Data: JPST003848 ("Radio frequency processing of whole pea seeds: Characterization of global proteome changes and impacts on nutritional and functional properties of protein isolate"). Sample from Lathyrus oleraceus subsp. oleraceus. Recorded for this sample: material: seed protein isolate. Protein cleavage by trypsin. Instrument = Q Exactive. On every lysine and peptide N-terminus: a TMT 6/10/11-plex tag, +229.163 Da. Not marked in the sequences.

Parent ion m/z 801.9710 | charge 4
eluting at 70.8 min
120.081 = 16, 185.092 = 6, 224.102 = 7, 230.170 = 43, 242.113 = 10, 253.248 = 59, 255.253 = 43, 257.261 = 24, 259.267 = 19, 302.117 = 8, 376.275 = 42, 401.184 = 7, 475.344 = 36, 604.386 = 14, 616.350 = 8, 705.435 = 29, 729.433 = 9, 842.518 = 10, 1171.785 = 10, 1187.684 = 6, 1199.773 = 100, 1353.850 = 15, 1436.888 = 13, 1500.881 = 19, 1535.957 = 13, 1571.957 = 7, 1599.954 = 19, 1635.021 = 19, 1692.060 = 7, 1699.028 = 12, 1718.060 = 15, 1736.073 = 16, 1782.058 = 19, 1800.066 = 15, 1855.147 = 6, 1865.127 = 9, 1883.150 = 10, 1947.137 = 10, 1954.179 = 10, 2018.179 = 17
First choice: VETGIIKPGM[Oxidation]VVTFAPSGLQTEVK
Estimated probability: 98%
Other candidates: none close
Modifications: oxidation on M10 | Chemical formula: C137[13C]12H249N30[15N]3O41S | Matched intensity: 76% | Cleavages seen: 15 of 23 | Protein: Elongation factor 1-alpha (KIW84_076757, A0A9D4VXP6) | Residues: 255-278 | Stretches of unproven order: V1-G4, P8-G9, P16-Q20
Fragment annotation: immonium F 120.081 | internal-PS 185.092 | internal-PSG-H2O 224.102 | cleaved tag 230.170 | internal-PSG 242.113 | internal-PGM[Oxidation] 302.117 | y1 376.275 | internal-PGM[Oxidation]V 401.184 | y2 475.344 | y3 604.386 | b4 616.350 | y4 705.435 | b5 729.433 | b6 842.518 | a7 1171.785 | y9 1187.684 | b7 1199.773 | b9 1353.850 | b10-CH4SO 1436.888 | b10 1500.881 | b11-CH4SO 1535.957 | a11 1571.957 | b11 1599.954 | b12-CH4SO 1635.021 | b12 1699.028 | b13-CH4SO 1736.073 | b13-H2O 1782.058 | b13 1800.066 | b14-CH4SO 1883.150 | b14 1947.137 | b15-CH4SO 1954.179 | b15 2018.179